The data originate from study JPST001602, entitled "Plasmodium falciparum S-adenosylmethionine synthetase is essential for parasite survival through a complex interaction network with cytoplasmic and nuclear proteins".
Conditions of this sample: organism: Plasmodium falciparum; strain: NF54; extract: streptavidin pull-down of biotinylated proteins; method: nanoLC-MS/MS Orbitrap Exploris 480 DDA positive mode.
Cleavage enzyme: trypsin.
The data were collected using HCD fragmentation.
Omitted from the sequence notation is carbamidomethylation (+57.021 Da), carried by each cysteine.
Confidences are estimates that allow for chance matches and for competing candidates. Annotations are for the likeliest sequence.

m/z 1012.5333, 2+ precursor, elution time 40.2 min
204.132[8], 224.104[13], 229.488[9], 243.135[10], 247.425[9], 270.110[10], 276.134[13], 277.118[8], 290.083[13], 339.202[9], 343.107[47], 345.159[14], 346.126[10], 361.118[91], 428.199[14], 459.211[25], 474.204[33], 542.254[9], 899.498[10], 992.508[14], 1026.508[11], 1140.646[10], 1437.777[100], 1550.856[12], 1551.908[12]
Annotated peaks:
- b2, 290.083
- int. PQI, 339.202
- b3-H2O, 343.107
- int. CAI, 345.159
- b3, 361.118
- b4, 474.204
- y9, 1140.646
- y12, 1437.777
- y13, 1550.856
Interpretation: ECAIIPAEEPQINLWIK
Assignment confidence: good, 90%
Could also be: n/a
Chemical formula: C92H146N22O27S | Precursor mass error: +3.6 ppm | Bond coverage: 5 of 16 | Residues whose order the peaks leave open: E1-C2, P6-E8, E9-K17